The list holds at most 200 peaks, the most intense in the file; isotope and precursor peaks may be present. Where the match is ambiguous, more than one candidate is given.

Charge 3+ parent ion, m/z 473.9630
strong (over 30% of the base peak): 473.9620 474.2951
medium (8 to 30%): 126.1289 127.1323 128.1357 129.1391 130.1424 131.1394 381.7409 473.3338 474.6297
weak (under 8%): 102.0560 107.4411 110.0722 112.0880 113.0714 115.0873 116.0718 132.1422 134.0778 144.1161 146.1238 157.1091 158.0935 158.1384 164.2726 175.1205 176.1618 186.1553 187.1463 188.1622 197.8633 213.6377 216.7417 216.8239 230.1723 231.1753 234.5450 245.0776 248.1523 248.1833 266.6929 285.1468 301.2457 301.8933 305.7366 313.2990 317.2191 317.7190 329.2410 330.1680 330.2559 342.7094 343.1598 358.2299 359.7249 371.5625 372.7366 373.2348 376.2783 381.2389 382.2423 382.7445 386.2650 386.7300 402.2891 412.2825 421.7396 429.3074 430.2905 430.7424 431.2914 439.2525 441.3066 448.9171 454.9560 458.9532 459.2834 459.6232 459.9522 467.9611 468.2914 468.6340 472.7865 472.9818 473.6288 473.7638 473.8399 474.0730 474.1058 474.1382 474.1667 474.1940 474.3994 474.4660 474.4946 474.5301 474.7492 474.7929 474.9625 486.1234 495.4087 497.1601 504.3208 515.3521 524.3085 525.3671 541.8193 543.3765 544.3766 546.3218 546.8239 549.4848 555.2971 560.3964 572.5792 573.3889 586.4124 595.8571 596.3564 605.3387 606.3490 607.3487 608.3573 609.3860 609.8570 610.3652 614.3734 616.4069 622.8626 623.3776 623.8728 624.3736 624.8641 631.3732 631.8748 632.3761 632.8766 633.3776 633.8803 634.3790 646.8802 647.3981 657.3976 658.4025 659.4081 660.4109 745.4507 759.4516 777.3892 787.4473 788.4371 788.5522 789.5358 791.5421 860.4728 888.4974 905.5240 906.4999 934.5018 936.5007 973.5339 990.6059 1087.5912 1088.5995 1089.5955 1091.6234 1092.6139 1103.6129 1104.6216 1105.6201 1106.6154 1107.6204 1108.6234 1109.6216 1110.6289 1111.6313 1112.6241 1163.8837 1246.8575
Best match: [TMT6plex]-VTLDETK[TMT6plex]R
Confidence: secure
Modified residues: a TMT 6/10/11-plex tag on the N-terminus and a TMT 6/10/11-plex tag on K7
Calculated monoisotopic mass: 1418.8499 Da
Error: +12.2 ppm
Intensity explained: 59%
Bond coverage: 7 of 7
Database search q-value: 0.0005
Observed mass: 1418.867 Da
Peak assignments: {"175.1205": "y1", "266.6929": "y2 2+", "317.2191": "y3 2+", "381.7409": "y4 2+", "439.2525": "y5 2+", "546.3218": "y7 2+", "329.2410": "b1", "430.2905": "b2", "543.3765": "b3", "658.4025": "b4", "787.4473": "b5", "888.4974": "b6", "623.3776": "b7 2+", "157.1091": "y1-H2O", "158.0935": "y1-NH3", "515.3521": "y2-NH3", "616.4069": "y3-NH3", "745.4507": "y4-NH3", "372.7366": "y4-H2O 2+", "860.4728": "y5-NH3", "430.7424": "y5-NH3 2+", "412.2825": "b2-H2O", "525.3671": "b3-H2O", "614.3734": "b7-H2O 2+", "301.2457": "a1", "759.4516": "a5", "467.9611": "precursor-H2O 3+", "473.9620": "precursor 3+", "245.0776": "int. DE", "330.1680": "int. TLD", "102.0560": "E immonium", "112.0880": "R-NH3 immonium", "230.1723": "cleaved tag", "126.1289": "reporter ion", "127.1323": "reporter ion", "128.1357": "reporter ion", "129.1391": "reporter ion", "130.1424": "reporter ion", "131.1394": "reporter ion", "132.1422": "reporter ion isotope", "231.1753": "cleaved tag isotope", "317.7190": "y3 2+ isotope", "373.2348": "y4-H2O 2+ isotope", "382.2423": "y4 2+ isotope", "382.7445": "y4 2+ 2nd isotope", "431.2914": "b2 isotope", "468.2914": "precursor-H2O 3+ isotope", "544.3766": "b3 isotope", "546.8239": "y7 2+ isotope", "659.4081": "b4 isotope", "660.4109": "b4 2nd isotope"}

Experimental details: Enzymatic digestion was performed using trypsin. Ions fragmented via HCD.